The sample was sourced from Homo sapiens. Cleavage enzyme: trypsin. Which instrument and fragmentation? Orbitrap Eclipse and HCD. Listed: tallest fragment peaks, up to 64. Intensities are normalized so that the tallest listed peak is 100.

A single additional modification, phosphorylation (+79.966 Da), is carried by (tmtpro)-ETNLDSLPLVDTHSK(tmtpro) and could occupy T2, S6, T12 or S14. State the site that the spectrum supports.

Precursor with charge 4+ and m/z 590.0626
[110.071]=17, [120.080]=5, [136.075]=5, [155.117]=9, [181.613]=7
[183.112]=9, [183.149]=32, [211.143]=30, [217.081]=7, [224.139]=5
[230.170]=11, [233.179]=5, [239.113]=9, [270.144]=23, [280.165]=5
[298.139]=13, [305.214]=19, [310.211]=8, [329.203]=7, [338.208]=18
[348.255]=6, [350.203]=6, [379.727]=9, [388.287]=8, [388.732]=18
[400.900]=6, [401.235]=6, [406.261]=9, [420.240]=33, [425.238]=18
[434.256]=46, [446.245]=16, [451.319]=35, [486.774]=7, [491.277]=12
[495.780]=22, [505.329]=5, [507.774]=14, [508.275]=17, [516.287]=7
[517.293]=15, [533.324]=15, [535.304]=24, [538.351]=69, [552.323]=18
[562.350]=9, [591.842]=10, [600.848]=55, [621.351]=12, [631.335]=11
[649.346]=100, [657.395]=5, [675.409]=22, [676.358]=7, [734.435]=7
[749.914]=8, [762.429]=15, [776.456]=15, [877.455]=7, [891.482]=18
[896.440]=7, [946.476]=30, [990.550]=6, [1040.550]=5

When tested against b2 at 535.304, b3 at 649.346 and b4 at 762.429, the placement at S6 holds and the placement at T2 does not. y6++ at 495.780, y8++ at 600.848 and y5 at 891.482 will fit S6 but will not fit T12. The fragment evidence, y6++ at 495.780, y2 at 538.351 and y8++ at 600.848, agrees with S6 but not with S14. (tmtpro)-ETNLDS(ph)LPLVDTHSK(tmtpro), modified at S6.

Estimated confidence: confident
Peaks accounted for: y1 (451.319) | y2 (538.351) | y3 (675.409) | y3++ (338.208) | y4 (776.456) | y4++ (388.732) | y5 (891.482) | y5++ (446.245) | y6 (990.550) | y6++ (495.780) | y7++ (552.323) | y8++ (600.848) | y8+++ (400.900) | y9++ (657.395) | b1 (434.256) | b2 (535.304) | b3 (649.346) | b4 (762.429) | b5 (877.455) | y3-H2O++ (329.203) | y4-H2O++ (379.727) | y6-H2O++ (486.774) | y8-H2O++ (591.842) | b2-H2O (517.293) | b3-H2O (631.335) | b6-H3PO4 (946.476) | a1 (406.261) | a3 (621.351) | a4 (734.435) | int LP-CO (183.149) | int LP (211.143) | int DT (217.081) | int TH (239.113) | int PLV (310.211) | int PLVD (425.238) | imm(H) (110.071) | whole tag (305.214) | y8+++ iso1 (401.235)